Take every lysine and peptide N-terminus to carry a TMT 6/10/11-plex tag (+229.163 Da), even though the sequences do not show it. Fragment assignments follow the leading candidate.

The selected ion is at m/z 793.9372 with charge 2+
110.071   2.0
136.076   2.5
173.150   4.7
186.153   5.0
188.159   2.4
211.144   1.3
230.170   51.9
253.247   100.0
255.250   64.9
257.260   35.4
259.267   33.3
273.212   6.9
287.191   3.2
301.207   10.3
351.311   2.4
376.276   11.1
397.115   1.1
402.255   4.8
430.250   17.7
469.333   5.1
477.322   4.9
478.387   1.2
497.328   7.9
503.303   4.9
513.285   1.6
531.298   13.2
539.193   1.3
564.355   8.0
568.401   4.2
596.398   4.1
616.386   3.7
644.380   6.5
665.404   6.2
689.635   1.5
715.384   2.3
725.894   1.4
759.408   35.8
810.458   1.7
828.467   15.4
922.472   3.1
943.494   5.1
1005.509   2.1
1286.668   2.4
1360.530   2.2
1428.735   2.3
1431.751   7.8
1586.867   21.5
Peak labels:
376.276	y1
477.322	y2
564.355	y3
665.404	y4
828.467	y5
943.494	y6
1286.668	y9
301.207	b1
430.250	b2
531.298	b3
644.380	b4
759.408	b5
922.472	b6
810.458	y5-H2O
513.285	b3-H2O
1005.509	b7-H2O
273.212	a1
402.255	a2
503.303	a3
616.386	a4
1586.867	precursor
136.076	Y immonium
230.170	intact tag
Best hit: AETLDYTSTK
Confidence in the match: firm
Modified residues: only the fixed ones
Matched intensity: 45%
Bonds covered: 9 of 9
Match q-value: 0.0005
From protein: NADPH-dependent aldehyde reductase 1 (KIW84_040221, A0A9D4X4R2)
Position in protein: 192-201
Organism: Pisum sativum
Measured neutral mass: 1585.860 Da
Cleavage: one end was not made by the enzyme

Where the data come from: Derived from Lathyrus oleraceus subsp. oleraceus. Sample details: material: seed protein isolate. The proteins underwent trypsin digestion. Acquisition was done on Q Exactive.